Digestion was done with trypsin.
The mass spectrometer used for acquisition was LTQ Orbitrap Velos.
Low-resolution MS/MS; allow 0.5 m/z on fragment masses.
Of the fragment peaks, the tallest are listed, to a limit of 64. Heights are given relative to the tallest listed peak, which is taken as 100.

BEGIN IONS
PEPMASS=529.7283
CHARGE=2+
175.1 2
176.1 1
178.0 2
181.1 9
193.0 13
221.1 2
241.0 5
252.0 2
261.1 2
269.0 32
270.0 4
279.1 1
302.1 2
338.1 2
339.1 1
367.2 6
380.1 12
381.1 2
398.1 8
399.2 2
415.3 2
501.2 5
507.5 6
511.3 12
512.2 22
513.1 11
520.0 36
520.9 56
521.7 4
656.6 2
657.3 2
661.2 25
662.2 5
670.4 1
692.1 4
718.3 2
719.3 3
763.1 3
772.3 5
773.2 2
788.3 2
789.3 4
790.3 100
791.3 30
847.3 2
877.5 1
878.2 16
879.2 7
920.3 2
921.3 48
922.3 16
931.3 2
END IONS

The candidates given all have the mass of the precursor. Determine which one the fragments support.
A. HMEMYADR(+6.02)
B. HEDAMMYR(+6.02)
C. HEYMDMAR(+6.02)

A, peptide HMEMYADR(+6.02). Counting the matched b and y ions gives 10 for A, 4 for B and 5 for C.

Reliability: 99%
Peak assignments: 790.3 y6, 520.9 prec-H2O++, 921.3 y7, 269.0 b2, 791.3 y6 isotope, 661.2 y5, 512.2 y4-H2O, 878.2 b7, 922.3 y7 isotope, 380.1 b3-H2O, 181.1 y1, 398.1 b3, 879.2 b7 isotope, 367.2 y3, 501.2 a4, 662.2 y5 isotope, 772.3 y6-H2O, 241.0 a2, 692.1 b5, 763.1 b6, 381.1 b3-H2O isotope, 252.0 b2-NH3, 399.2 b3 isotope